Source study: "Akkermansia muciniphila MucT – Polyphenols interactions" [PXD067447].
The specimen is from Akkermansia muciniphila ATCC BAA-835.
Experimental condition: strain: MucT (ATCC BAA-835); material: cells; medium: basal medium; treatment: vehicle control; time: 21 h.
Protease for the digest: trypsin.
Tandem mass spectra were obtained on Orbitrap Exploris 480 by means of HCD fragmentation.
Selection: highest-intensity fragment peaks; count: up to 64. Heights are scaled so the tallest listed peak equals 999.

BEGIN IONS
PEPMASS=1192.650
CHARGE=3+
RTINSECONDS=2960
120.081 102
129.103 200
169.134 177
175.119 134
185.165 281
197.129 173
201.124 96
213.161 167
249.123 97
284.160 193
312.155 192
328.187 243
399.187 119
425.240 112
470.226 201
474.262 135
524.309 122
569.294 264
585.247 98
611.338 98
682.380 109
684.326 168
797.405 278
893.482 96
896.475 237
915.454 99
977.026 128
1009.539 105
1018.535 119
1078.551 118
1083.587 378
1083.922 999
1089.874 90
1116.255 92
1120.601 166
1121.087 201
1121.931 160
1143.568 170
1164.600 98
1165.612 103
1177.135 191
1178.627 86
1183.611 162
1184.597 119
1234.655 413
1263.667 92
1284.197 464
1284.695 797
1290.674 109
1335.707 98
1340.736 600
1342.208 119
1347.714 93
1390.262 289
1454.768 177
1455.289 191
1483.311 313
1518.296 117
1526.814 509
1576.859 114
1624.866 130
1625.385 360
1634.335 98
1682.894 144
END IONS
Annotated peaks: 175.119 (y1); 474.262 (y4); 1120.601 (y19++); 1177.135 (y20++); 1234.655 (y21++); 1284.197 (y22++); 1340.736 (y23++); 1390.262 (y24++); 1454.768 (y25++); 1483.311 (y26++); 1526.814 (y27++); 1624.866 (y29++); 1083.587 (y29+++); 1121.931 (y30+++); 213.161 (b2); 328.187 (b3); 425.240 (b4); 524.309 (b5); 611.338 (b6); 797.405 (b8); 896.475 (b9); 1518.296 (y27-NH3++); 185.165 (a2); 169.134 (int PV-CO); 197.129 (int PV); 284.160 (int PVS); 312.155 (int VDP); 399.187 (int DPVS); 470.226 (int PVSGE); 569.294 (int PVSGEV); 1083.922 (y29+++ isotope); 1284.695 (y22++ isotope)
Matches:
#1 IVDPVSGEVIVDINDLINEKQAEQLEKIGIER, probability 90%
PTMs: none | Elemental formula: C156H263N41O54 | Calculated mass: 3574.9094 Da | Intensity explained: 68% | Bonds covered: 14 of 31 | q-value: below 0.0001 | Protein match: DNA-directed RNA polymerase subunit beta' (rpoC, B2UQY1) | Species: Akkermansia muciniphila